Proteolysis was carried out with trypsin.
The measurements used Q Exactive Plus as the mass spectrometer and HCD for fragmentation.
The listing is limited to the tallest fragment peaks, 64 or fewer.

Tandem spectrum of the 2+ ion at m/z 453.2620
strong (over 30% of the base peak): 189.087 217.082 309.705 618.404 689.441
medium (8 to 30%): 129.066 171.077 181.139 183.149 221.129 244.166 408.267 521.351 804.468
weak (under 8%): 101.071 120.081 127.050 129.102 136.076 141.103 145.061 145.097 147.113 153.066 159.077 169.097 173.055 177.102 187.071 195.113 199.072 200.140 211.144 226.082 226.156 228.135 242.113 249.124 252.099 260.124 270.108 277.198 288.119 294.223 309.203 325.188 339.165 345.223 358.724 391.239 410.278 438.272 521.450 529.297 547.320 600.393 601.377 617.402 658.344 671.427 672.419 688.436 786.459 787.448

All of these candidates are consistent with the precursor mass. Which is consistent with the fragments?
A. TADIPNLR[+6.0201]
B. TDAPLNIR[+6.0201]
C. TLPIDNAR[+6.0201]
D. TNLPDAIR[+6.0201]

Choose B, TDAPLNIR[+6.0201]. The matched b and y ions number 7 for A, 11 for B, 2 for C and 3 for D.

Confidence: 99%
Interpreted peaks:
| m/z | ion |
|---|---|
| 141.103 | int. AP-CO |
| 159.077 | int. DA-CO |
| 169.097 | int. AP |
| 181.139 | y1+ |
| 183.149 | int. PL-CO |
| 187.071 | int. DA |
| 189.087 | a2+ |
| 199.072 | b2-H2O+ |
| 200.140 | int. LN-CO |
| 211.144 | int. PL |
| 217.082 | b2+ |
| 228.135 | int. LN |
| 260.124 | a3+ |
| 270.108 | b3-H2O+ |
| 277.198 | y2-NH3+ |
| 288.119 | b3+ |
| 294.223 | y2+ |
| 309.705 | y5++ |
| 325.188 | int. PLN |
| 345.223 | y6++ |
| 391.239 | y3-NH3+ |
| 408.267 | y3+ |
| 438.272 | int. PLNI |
| 521.351 | y4+ |
| 601.377 | y5-NH3+ |
| 618.404 | y5+ |
| 672.419 | y6-NH3+ |
| 689.441 | y6+ |
| 786.459 | y7-H2O+ |
| 787.448 | y7-NH3+ |
| 804.468 | y7+ |